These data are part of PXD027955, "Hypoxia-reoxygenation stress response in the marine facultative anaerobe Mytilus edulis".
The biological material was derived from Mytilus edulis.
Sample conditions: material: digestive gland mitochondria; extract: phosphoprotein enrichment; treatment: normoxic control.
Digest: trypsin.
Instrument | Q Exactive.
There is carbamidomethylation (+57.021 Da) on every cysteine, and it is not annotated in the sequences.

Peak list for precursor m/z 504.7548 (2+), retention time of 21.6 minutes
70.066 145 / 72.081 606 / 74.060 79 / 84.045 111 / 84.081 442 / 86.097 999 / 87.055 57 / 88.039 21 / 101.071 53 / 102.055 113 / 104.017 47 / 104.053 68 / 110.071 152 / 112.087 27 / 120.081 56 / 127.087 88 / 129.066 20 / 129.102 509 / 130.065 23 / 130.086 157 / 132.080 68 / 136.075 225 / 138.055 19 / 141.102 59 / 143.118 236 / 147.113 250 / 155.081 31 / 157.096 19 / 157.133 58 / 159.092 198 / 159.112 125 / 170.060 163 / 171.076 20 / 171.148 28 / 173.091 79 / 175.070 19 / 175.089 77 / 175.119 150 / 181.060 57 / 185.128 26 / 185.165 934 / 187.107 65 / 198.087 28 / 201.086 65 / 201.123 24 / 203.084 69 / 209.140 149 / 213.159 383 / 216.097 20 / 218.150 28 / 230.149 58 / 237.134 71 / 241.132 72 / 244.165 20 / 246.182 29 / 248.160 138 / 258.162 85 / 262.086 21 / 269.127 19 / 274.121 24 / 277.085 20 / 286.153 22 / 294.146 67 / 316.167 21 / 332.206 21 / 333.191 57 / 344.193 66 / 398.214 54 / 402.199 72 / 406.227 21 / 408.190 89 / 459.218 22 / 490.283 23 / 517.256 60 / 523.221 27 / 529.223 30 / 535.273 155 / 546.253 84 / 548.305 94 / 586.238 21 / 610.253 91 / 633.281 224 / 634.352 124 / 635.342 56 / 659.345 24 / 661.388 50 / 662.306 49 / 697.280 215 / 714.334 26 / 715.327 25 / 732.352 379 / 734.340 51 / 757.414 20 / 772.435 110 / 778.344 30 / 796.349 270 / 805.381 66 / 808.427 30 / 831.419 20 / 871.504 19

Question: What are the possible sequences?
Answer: LVVSSDNM[Oxidation]K [99%]

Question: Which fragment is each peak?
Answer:
m/z 72.081: immonium V
m/z 84.081: immonium K-NH3
m/z 86.097: immonium L/I
m/z 87.055: immonium N
m/z 88.039: immonium D
m/z 104.053: immonium M
m/z 129.102: y1-H2O
m/z 130.086: y1-NH3
m/z 147.113: y1
m/z 185.165: a2
m/z 213.159: b2
m/z 230.149: y2-CH4SO
m/z 294.146: y2
m/z 344.193: y3-CH4SO
m/z 408.190: y3
m/z 459.218: y4-CH4SO
m/z 523.221: y4
m/z 546.253: y5-CH4SO
m/z 610.253: y5
m/z 633.281: y6-CH4SO
m/z 697.280: y6
m/z 732.352: y7-CH4SO
m/z 778.344: y7-H2O
m/z 796.349: y7
m/z 831.419: y8-CH4SO